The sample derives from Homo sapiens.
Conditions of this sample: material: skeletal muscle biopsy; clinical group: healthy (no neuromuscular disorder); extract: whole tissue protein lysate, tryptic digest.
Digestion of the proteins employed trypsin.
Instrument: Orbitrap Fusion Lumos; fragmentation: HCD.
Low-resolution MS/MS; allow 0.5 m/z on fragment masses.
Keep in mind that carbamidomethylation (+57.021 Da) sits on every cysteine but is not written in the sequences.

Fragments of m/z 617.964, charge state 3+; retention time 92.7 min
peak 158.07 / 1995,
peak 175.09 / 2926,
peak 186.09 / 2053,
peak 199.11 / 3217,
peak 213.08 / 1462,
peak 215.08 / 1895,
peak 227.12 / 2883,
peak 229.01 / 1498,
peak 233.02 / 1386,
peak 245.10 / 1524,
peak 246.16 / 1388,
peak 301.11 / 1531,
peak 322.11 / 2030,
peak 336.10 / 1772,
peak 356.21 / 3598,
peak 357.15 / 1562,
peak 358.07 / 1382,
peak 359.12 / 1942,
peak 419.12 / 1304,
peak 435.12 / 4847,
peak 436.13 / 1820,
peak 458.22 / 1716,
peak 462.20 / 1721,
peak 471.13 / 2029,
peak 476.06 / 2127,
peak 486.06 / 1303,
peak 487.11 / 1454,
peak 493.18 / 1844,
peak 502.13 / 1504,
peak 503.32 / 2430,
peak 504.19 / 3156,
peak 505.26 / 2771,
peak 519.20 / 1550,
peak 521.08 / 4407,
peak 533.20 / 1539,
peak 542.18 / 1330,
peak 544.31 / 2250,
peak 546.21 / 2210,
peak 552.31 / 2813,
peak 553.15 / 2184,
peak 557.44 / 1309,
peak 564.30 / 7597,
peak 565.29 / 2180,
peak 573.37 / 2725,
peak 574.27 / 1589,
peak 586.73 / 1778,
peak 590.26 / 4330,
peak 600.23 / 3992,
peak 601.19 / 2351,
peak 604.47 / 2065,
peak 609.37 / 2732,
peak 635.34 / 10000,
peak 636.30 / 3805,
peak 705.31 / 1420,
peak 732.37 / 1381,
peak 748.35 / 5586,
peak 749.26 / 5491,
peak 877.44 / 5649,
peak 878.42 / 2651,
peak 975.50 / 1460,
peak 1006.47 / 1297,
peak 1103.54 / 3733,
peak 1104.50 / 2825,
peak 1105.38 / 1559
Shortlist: {"NADGYIDPEELAEIFR": 0.99}
Modified residues: none
Share of listed intensity explained: 49%
Bonds covered: 12 of 15
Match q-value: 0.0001
Taxon: Homo sapiens
Precursor neutral mass: 1850.870 Da
Peak assignments: 158.07 is a2 or y1-NH3, 175.09 is y1, 186.09 is b2, 301.11 is b3, 322.11 is y2, 435.12 is y3, 436.13 is y3 M+1, 493.18 is a5, 504.19 is y8^2, 521.08 is b5, 552.31 is y9^2, 564.30 is y4, 565.29 is y4 M+1, 600.23 is b11-H2O^2, 609.37 is b11^2, 635.34 is y5, 636.30 is y5 M+1, 748.35 is y6, 877.44 is y7, 878.42 is y7 M+1, 975.50 is b9, 1006.47 is y8, 1103.54 is y9